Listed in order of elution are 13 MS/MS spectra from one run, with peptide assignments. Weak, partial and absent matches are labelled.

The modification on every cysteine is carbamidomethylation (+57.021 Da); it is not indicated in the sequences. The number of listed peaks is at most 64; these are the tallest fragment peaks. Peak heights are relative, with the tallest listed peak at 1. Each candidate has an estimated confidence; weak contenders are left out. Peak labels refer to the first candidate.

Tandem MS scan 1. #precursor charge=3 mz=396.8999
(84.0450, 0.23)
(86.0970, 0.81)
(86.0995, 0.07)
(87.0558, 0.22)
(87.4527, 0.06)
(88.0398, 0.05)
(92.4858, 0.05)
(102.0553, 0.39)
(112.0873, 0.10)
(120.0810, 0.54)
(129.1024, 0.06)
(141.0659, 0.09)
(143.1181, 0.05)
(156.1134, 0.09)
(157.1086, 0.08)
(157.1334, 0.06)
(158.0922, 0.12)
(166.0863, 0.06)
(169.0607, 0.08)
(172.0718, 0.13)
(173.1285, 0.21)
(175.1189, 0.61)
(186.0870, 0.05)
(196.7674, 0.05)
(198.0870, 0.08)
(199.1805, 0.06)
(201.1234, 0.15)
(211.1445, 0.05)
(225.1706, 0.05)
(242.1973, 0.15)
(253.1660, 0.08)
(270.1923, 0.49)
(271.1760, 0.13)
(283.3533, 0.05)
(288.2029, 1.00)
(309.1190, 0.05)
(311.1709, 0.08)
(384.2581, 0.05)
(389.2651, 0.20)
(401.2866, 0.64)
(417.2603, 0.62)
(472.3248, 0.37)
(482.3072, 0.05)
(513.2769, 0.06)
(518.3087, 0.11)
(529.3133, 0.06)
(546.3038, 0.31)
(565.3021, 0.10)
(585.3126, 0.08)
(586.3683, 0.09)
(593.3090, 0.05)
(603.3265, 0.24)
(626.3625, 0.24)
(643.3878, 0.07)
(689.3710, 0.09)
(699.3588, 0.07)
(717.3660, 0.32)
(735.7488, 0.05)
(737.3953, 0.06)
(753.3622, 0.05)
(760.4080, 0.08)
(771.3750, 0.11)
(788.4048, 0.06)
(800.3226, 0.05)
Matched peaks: {"y1 +R": 175.1189, "y2 +L": 288.2029, "y3 +L": 401.2866, "y4 +A": 472.3248, "b3 2+ +MLR": 201.1234, "b7": 717.3660, "b8 +A": 788.4048, "y1-H2O": 157.1086, "y1-NH3": 158.0922, "y2-H2O": 270.1923, "y2-NH3": 271.1760, "y3-NH3": 384.2581, "b7-H2O": 699.3588, "b8-NH3": 771.3750, "a7": 689.3710, "a8": 760.4080, "immonium L/I": 86.0970, "immonium R-NH3": 112.0873}
Best match: MLRSAASALLR
Confidence: 75%

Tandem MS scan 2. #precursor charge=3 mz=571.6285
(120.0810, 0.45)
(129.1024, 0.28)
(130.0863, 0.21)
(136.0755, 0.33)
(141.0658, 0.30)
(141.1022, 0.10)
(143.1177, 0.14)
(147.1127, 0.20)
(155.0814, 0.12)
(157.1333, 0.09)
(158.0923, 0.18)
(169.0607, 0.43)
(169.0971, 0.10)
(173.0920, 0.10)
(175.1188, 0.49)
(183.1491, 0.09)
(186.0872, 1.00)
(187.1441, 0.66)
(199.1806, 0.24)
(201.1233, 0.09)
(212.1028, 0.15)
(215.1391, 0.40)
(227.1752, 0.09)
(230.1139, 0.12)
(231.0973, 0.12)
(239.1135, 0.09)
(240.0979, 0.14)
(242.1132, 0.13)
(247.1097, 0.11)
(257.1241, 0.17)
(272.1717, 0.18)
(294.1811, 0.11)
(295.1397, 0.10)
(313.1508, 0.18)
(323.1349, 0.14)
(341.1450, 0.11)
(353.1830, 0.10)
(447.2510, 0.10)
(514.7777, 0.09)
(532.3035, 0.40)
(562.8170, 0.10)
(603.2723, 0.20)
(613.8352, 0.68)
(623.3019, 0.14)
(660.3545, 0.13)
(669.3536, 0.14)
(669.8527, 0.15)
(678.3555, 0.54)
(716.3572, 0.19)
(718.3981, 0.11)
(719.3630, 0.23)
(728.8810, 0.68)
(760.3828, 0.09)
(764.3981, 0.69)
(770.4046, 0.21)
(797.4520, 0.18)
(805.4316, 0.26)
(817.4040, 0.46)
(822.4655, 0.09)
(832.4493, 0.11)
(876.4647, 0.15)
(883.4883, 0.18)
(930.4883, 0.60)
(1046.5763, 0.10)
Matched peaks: none
Best match: unknown

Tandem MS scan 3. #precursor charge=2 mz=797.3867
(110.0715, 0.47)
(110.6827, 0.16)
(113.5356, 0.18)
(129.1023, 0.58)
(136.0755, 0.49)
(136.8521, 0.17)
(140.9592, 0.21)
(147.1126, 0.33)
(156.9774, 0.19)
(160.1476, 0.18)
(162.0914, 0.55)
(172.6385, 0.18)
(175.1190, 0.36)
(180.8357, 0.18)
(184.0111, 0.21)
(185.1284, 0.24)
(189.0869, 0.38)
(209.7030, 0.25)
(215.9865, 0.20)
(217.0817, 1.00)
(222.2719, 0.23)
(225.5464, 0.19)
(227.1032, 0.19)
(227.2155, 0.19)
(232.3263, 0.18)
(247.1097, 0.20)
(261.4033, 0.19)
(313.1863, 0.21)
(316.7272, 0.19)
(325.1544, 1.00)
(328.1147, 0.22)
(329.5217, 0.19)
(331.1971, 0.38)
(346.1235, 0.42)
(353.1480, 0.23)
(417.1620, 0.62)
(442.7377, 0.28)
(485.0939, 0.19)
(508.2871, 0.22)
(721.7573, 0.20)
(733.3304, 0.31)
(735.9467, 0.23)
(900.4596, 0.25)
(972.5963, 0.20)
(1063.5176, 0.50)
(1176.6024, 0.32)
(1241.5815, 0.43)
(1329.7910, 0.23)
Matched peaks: none
Best match: unassigned

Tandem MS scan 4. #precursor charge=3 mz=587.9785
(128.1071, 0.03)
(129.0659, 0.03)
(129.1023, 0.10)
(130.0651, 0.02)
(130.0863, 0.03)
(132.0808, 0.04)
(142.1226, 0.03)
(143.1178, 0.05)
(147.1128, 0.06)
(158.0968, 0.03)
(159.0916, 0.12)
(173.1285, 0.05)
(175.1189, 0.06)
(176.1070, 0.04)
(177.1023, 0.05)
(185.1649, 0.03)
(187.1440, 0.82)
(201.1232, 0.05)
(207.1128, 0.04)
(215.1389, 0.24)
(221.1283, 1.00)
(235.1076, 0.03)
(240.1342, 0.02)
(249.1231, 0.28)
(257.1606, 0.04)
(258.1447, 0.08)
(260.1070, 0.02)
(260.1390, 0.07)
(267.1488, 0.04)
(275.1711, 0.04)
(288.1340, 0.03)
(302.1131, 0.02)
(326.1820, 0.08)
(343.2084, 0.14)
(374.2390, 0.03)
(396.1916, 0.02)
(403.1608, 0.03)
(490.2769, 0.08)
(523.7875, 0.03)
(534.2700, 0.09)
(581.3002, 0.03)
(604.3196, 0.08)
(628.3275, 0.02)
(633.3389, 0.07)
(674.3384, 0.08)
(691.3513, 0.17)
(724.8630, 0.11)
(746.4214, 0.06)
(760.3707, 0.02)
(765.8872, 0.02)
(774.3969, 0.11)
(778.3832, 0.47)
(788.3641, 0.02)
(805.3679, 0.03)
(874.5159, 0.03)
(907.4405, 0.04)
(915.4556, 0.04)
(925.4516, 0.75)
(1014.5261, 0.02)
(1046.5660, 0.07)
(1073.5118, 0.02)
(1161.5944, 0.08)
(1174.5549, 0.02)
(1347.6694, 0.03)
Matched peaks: none
Best match: unidentified

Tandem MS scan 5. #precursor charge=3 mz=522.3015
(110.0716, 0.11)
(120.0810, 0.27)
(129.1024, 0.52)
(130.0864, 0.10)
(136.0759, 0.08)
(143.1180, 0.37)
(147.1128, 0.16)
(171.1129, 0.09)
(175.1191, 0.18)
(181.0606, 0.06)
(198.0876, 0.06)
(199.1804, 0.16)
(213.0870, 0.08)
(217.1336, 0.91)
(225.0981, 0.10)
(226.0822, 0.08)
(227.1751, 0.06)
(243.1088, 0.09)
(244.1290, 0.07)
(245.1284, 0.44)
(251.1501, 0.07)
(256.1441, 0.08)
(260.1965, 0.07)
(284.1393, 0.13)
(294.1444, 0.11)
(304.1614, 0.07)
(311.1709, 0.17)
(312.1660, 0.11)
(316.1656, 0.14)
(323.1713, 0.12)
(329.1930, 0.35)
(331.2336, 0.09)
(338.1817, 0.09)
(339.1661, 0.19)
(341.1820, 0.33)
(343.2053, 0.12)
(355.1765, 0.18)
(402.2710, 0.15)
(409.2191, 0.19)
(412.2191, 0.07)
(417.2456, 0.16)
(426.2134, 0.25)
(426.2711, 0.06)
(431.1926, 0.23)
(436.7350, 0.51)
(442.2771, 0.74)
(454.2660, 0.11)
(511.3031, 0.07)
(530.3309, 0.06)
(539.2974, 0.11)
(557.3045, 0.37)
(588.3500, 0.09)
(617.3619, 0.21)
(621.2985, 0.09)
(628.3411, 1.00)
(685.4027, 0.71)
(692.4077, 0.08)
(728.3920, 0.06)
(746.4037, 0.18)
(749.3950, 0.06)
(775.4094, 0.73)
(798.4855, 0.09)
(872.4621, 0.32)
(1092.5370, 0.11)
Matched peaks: none
Best match: unassigned

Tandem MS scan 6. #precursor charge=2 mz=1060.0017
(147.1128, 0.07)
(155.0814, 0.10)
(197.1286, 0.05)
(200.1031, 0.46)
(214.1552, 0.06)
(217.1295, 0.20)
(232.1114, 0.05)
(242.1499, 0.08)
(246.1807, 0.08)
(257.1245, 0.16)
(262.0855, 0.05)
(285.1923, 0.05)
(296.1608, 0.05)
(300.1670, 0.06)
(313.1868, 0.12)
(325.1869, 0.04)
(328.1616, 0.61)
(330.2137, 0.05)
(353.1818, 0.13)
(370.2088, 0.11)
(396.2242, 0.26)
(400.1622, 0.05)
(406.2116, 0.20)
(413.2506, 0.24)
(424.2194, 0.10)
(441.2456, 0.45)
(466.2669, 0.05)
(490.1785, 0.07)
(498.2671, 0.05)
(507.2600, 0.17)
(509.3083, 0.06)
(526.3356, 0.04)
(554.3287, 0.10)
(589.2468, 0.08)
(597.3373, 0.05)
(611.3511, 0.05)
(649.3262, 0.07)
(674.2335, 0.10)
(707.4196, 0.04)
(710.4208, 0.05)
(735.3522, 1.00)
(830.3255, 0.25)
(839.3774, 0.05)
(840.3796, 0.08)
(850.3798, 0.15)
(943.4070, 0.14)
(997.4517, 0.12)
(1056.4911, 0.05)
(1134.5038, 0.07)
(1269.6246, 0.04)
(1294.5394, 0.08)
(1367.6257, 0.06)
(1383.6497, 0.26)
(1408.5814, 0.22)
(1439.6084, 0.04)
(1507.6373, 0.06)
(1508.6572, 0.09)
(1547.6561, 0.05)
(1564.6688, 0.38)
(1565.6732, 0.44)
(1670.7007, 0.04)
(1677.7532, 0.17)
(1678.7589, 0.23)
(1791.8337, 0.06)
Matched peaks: none
Best match: unassigned

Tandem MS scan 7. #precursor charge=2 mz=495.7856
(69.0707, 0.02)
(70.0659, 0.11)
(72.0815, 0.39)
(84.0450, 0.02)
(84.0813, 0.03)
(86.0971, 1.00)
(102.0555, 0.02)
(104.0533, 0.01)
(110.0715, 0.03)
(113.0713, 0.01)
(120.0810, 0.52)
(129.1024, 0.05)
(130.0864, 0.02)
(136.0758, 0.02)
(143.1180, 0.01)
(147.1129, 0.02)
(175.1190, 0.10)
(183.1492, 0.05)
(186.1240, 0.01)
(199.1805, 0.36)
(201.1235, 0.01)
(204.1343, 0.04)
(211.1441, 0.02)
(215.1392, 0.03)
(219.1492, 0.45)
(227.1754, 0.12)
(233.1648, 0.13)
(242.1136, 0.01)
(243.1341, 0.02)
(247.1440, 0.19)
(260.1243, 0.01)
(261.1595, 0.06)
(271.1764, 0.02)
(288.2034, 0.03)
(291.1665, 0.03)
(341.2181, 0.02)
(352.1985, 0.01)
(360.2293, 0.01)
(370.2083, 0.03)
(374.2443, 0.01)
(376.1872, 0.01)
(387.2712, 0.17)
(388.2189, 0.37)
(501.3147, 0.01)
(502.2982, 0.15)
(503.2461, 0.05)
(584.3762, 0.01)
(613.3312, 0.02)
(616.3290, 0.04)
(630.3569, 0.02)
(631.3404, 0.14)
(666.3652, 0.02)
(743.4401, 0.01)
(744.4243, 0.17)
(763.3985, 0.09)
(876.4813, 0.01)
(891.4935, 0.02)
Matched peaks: {"y1 +K": 147.1129, "y3 +LN": 374.2443, "y4 +Q": 502.2982, "y5 +E": 631.3404, "b2 +FI": 261.1595, "b3 +V": 360.2293, "y1-H2O": 129.1024, "y1-NH3": 130.0864, "y5-H2O": 613.3312, "a2": 233.1648, "immonium V": 72.0815, "immonium E-H2O": 84.0450, "immonium K-NH3": 84.0813, "immonium L/I": 86.0971, "immonium E": 102.0555, "immonium F": 120.0810}
Best match: FIVEQLNK
Confidence: 65%

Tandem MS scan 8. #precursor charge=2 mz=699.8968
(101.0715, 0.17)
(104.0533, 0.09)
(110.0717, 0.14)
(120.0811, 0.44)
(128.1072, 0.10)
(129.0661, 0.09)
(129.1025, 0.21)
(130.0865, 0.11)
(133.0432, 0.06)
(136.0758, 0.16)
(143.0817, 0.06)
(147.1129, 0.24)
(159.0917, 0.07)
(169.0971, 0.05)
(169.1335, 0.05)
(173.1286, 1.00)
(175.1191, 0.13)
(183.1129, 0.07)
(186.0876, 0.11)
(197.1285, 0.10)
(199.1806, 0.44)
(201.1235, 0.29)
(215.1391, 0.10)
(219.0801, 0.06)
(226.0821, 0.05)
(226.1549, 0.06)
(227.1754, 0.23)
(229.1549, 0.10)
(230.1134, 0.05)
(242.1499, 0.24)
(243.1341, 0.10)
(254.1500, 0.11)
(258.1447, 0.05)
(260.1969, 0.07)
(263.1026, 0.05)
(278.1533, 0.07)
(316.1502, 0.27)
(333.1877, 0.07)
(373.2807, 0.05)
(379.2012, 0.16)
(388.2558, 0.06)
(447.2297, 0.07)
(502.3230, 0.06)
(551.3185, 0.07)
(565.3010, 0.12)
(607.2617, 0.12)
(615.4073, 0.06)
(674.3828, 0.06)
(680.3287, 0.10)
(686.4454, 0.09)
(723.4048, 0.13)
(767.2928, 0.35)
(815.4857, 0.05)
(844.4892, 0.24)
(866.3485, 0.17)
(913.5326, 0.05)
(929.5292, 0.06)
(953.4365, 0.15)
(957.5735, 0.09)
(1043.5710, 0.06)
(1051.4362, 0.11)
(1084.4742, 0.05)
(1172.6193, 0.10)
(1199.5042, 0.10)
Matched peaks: none
Best match: unassigned

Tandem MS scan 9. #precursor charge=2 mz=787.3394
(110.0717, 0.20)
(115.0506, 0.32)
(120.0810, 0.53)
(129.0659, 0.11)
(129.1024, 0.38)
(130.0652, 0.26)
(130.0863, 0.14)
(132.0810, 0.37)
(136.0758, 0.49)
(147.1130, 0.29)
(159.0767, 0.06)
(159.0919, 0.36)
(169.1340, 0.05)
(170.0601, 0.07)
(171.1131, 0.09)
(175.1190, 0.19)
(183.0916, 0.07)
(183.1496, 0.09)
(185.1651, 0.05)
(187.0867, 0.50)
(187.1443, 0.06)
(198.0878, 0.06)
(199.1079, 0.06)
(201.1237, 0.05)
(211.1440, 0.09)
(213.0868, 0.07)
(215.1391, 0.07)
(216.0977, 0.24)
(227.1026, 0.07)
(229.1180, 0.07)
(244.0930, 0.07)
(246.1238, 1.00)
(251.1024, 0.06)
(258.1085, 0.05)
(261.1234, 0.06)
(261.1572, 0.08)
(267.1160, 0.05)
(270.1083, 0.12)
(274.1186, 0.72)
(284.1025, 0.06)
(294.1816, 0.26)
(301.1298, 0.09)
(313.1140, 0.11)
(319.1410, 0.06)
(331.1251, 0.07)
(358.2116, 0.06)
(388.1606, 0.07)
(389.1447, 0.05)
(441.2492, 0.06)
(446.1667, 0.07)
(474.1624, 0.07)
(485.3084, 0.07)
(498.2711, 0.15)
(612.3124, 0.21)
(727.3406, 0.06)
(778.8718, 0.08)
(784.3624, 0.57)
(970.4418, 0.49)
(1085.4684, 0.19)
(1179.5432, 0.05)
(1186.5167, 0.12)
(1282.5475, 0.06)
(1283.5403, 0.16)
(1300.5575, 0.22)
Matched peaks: none
Best match: unidentified

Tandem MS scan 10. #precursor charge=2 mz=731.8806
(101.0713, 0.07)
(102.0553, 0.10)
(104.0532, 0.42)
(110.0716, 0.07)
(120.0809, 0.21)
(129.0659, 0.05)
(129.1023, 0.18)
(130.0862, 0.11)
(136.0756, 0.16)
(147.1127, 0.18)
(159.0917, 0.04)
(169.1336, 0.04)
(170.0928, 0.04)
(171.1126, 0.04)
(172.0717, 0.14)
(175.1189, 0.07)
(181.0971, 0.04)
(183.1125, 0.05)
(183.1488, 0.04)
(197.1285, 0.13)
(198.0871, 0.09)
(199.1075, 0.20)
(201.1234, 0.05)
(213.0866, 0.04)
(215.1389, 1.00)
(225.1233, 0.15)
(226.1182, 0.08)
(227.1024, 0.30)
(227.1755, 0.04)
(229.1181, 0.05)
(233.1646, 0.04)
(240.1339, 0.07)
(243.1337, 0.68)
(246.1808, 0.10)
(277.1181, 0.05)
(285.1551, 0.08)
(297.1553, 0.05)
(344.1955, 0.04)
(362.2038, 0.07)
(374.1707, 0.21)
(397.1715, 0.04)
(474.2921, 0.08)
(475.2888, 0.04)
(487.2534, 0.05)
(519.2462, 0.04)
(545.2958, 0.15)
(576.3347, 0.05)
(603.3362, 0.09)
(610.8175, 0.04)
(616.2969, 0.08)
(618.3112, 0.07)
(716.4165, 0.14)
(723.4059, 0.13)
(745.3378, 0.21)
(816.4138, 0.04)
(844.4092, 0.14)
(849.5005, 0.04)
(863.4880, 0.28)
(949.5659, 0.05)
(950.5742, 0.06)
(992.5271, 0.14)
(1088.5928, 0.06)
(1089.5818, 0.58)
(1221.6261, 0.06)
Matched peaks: none
Best match: unknown
Part of the spectrum fits: GNLEVLLFTIQSK (2+, m/z 731.42): y1 147.1127, b2 172.0717, b3 285.1551, y3 362.2038, y4 475.2888, y5 576.3347, y6 723.4059, y8 949.5659

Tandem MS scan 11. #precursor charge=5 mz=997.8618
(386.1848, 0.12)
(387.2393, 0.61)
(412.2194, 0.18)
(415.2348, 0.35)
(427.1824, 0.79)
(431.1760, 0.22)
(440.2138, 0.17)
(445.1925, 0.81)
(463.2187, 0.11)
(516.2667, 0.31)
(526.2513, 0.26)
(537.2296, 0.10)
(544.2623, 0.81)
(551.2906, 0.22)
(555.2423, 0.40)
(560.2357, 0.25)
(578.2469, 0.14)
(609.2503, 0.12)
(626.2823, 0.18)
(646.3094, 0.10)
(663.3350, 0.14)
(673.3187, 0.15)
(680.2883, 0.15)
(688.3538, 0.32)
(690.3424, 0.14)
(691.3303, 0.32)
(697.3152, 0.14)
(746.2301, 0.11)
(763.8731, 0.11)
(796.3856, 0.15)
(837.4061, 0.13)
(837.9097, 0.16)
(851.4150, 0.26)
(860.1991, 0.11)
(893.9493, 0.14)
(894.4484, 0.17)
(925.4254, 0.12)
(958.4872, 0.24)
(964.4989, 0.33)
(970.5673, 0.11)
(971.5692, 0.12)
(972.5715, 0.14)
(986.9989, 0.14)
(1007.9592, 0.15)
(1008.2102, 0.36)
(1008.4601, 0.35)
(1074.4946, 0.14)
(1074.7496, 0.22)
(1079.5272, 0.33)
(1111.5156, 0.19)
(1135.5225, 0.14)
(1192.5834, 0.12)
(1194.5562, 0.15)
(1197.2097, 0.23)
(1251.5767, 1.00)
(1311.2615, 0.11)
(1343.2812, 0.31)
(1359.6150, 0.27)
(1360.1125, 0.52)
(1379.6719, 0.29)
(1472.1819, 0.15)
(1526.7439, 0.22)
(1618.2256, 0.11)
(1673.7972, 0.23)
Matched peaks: none
Best match: unknown

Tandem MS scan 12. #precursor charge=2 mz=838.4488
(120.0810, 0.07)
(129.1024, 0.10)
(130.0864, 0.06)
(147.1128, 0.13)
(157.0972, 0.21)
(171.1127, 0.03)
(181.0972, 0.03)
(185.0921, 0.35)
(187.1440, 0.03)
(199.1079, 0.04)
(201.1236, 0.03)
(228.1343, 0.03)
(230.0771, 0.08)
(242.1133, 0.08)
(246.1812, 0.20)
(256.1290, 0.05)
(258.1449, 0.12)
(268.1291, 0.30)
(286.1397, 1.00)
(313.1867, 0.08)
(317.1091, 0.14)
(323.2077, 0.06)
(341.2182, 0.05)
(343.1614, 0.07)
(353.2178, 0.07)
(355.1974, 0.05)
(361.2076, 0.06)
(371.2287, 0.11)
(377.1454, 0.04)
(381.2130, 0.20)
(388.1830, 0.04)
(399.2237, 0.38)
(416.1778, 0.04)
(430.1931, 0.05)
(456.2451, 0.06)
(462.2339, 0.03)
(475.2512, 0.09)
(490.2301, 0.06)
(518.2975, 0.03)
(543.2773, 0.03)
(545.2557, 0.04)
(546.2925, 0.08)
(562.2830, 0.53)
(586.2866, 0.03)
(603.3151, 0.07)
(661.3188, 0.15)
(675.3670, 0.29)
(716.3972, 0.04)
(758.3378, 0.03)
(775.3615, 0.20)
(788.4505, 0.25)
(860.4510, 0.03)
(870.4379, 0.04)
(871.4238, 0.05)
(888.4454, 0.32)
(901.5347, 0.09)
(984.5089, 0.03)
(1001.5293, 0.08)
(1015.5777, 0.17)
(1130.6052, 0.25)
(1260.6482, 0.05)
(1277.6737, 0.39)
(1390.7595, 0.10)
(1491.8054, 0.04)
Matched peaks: none
Best match: no peptide assigned

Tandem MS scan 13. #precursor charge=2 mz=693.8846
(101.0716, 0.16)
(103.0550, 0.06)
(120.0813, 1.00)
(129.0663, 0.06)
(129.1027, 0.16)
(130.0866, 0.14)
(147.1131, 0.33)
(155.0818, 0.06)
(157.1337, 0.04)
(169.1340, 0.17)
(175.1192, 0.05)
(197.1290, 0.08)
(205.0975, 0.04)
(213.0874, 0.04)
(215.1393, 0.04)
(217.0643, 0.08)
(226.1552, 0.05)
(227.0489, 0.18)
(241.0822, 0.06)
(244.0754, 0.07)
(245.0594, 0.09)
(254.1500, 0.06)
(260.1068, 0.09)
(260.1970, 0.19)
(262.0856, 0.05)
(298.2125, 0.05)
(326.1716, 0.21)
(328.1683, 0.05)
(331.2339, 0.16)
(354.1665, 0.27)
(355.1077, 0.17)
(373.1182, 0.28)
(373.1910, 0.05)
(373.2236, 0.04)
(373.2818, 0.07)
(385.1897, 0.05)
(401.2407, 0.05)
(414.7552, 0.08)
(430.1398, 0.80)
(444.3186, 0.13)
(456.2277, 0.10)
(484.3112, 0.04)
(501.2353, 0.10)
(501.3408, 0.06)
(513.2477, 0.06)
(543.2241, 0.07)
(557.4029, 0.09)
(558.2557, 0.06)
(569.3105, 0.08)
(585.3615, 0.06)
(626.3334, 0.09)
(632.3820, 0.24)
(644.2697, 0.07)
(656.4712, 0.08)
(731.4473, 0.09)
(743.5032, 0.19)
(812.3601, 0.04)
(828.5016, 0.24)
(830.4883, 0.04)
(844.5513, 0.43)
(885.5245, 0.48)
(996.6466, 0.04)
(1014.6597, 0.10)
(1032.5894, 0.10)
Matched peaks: none
Best match: no peptide assigned

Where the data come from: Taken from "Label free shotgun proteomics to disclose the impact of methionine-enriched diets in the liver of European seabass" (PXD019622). Origin (species): Dicentrarchus labrax. Recorded for this sample: material: liver; time: 85 days of feeding. Protease for the digest: trypsin. Which instrument? Q Exactive.